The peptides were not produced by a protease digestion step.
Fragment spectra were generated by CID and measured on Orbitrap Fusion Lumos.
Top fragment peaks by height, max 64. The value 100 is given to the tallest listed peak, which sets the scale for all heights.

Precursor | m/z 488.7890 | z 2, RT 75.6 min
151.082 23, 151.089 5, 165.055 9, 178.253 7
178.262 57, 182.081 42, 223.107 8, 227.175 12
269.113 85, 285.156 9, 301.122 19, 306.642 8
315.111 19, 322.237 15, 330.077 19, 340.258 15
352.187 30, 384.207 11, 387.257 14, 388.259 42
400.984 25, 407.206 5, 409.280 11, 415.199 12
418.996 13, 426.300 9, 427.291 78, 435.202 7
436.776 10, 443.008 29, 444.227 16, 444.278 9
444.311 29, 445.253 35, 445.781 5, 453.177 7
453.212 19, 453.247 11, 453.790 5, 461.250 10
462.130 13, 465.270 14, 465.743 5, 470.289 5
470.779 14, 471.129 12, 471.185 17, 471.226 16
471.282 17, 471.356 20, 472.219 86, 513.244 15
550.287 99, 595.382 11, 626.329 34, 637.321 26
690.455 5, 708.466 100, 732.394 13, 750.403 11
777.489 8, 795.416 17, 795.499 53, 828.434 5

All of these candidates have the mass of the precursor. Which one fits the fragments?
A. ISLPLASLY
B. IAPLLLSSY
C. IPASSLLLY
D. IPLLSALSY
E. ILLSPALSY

ILLSPALSY (E). Matching the b and y ions to the spectrum gives 3 for A, 4 for B, 2 for C, 5 for D and 11 for E.

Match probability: 99%
Fragment ions: 182.081 y1; 227.175 b2; 269.113 y2; 340.258 b3; 409.280 b4-H2O; 427.291 b4; 550.287 y5; 595.382 b6; 637.321 y6; 690.455 b7-H2O; 708.466 b7; 732.394 y7-H2O; 750.403 y7; 777.489 b8-H2O; 795.499 b8